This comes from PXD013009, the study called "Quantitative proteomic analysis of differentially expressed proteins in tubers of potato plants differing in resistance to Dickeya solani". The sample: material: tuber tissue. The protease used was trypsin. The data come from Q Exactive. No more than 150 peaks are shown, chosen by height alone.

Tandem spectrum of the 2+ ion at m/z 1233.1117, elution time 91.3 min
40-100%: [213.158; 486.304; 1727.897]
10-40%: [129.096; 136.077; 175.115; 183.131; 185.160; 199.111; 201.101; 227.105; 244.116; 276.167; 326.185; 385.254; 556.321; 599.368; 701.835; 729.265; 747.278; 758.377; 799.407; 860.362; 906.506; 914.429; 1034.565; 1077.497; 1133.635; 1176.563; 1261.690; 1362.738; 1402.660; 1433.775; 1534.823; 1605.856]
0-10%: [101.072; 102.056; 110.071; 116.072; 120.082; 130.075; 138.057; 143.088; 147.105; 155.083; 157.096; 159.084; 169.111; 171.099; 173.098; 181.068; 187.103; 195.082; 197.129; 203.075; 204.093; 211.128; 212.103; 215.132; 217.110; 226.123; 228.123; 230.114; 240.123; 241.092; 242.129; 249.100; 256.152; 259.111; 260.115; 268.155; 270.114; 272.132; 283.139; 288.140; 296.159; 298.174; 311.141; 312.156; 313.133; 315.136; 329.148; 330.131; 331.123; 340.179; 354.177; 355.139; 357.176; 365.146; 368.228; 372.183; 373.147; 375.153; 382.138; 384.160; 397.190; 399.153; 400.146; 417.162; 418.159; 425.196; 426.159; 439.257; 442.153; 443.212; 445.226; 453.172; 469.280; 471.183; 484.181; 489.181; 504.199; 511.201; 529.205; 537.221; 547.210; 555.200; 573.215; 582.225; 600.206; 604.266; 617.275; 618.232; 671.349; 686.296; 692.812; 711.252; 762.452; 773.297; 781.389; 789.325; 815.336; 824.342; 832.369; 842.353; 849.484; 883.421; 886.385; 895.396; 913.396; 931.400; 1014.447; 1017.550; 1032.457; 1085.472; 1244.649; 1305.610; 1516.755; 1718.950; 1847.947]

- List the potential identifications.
  AGDSSAEELATATQVQGSYLPITR
Certainty: 0.99

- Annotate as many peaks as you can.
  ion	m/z
a2	101.072
E immonium	102.056
Y immonium	136.077
y2	276.167
int AEE	330.131
b4	331.123
int SSAE	375.153
b5-H2O	400.146
int SAEE	417.162
b5	418.159
int AEEL	443.212
y4-NH3	469.280
b6-H2O	471.183
y4	486.304
b7	618.232
b8-H2O	729.265
b8	747.278
y6	762.452
a9	832.369
b9-H2O	842.353
y7	849.484
b9	860.362
y8	906.506
b10-H2O	913.396
b10	931.400
b11-H2O	1014.447
b11	1032.457
y9	1034.565
b12-H2O	1085.472
y10	1133.635
y11	1261.690
y12	1362.738
y13	1433.775
y14	1534.823
y15	1605.856
y16	1718.950

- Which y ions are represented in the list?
  y2, y4, y6, y7, y8, y9, y10, y11, y12, y13, y14, y15 and y16.

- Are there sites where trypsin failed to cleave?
  The peptide contains none.